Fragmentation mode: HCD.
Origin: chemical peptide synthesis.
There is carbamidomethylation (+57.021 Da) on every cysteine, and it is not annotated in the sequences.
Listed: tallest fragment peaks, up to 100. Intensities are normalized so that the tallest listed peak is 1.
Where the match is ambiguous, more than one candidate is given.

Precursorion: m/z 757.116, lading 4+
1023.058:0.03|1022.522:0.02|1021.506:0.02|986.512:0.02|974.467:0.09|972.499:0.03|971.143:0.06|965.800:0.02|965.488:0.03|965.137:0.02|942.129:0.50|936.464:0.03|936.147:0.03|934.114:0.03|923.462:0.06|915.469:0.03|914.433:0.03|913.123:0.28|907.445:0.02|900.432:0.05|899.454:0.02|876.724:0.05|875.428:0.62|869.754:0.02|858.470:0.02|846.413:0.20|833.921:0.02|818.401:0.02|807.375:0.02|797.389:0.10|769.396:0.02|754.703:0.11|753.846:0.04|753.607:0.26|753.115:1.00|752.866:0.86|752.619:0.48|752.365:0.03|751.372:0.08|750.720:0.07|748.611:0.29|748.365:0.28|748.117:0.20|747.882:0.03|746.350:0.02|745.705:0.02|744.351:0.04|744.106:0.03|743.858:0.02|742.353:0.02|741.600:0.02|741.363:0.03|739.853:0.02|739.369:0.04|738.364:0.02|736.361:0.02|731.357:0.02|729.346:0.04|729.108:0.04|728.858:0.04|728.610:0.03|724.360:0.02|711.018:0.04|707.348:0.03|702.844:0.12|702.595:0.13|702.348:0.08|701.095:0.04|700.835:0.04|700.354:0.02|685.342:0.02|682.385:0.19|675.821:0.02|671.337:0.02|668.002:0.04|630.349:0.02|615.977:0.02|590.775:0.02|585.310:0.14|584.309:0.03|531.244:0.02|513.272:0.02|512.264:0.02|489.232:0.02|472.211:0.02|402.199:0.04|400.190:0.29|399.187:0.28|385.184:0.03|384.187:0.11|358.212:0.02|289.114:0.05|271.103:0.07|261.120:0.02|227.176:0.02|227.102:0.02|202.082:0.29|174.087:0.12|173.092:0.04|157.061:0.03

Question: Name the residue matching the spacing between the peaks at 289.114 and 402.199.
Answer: Spacing 113.085 -> leucine or isoleucine (L/I), residue mass 113.084.

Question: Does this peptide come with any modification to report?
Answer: Nope.

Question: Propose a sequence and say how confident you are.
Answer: NSSLSFQMERPLEEQVQSKWSSSQGR
Confidence: near certain, 99%

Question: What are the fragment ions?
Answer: [(807.375, "y7"), (384.187, "y10^3"), (818.401, "y14^2"), (923.462, "y16^2"), (615.977, "y16^3"), (668.002, "y17^3"), (711.018, "y18^3"), (754.703, "y19^3"), (797.389, "y20^3"), (846.413, "y21^3"), (875.428, "y22^3"), (913.123, "y23^3"), (942.129, "y24^3"), (971.143, "y25^3"), (728.610, "y25^4"), (202.082, "b2"), (289.114, "b3"), (402.199, "b4"), (489.232, "b5"), (590.775, "b10^2"), (271.103, "b3-H2O"), (472.211, "b5-NH3"), (746.350, "b7-H2O"), (751.372, "b13-H2O^2"), (174.087, "a2"), (261.120, "a3"), (752.619, "precursor-H2O^4"), (752.866, "precursor-NH3^4"), (728.858, "y25^4 iso1"), (729.108, "y25^4 iso2"), (753.115, "precursor-NH3^4 iso1")]